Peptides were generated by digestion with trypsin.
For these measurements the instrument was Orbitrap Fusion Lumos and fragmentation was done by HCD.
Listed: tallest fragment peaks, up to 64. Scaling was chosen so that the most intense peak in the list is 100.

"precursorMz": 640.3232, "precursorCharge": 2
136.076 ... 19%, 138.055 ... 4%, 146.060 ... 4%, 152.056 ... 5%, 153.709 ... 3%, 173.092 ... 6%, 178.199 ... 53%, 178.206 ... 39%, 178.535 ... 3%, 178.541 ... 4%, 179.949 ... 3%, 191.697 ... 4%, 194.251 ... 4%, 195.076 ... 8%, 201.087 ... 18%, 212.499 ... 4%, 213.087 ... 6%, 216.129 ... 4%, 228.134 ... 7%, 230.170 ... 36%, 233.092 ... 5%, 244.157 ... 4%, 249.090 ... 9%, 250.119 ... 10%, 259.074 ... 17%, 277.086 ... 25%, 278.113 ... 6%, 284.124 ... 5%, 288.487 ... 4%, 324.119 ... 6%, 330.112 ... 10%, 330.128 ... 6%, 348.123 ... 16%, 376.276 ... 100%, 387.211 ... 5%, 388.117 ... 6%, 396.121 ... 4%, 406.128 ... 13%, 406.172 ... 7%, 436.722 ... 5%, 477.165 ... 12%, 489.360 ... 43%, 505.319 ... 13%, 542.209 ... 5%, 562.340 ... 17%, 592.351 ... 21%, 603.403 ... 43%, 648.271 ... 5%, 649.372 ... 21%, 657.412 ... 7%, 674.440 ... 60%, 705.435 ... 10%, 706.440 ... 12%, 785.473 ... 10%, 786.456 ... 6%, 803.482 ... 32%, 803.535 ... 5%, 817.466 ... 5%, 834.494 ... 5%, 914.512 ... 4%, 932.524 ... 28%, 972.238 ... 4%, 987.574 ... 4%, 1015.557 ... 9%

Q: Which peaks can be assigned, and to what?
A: 173.092 a2 | 201.087 b2 | 228.134 int. NI | 230.170 whole tag | 249.090 int. EM[+15.9949]-CO | 259.074 int. EM[+15.9949]-H2O | 277.086 int. EM[+15.9949] | 284.124 b3-CH4SO | 330.112 b3-H2O | 330.128 int. EEA | 348.123 b3 | 376.276 y1 | 388.117 int. EM[+15.9949]E-H2O | 406.128 int. EM[+15.9949]E | 477.165 b4 | 489.360 y2 | 542.209 b5-CH4SO | 603.403 y3 | 657.412 y4-NH3 | 674.440 y4 | 785.473 y5-H2O | 786.456 y5-NH3 | 803.482 y5 | 914.512 y6-H2O | 932.524 y6 | 1015.557 y7-CH4SO

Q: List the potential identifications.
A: {"AEM[+15.9949]EEANIK[+229.1629]": "secure"}

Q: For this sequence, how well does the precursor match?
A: Compared with the calculated m/z (640.3237), the error amounts to -0.8 ppm.

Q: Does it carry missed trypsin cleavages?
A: No missed sites.

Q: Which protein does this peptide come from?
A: Dehydrogenase/reductase SDR family member 7B (Dhrs7b, Q99J47), residues 221 to 229.

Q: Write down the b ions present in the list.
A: b2, b3 and b4.